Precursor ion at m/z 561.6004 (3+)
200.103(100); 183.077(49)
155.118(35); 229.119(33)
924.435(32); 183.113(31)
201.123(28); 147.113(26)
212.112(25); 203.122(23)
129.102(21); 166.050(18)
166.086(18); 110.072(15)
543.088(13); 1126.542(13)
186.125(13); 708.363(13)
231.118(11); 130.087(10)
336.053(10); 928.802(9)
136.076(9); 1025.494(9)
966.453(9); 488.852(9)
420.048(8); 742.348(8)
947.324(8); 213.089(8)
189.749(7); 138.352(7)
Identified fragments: no assignments
Putative peptide: none found
Precursor neutral mass: 1681.779 Da

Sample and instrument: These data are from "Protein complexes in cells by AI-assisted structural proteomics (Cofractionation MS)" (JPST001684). The sample under study is from Bacillus subtilis subsp. subtilis str. 168. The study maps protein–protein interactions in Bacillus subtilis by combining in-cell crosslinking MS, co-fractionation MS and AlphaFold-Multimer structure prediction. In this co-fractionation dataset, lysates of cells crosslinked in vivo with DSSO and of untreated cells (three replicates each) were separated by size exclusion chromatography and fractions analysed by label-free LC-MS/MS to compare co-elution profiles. Proteins were digested with trypsin. The measurements were made on Q Exactive.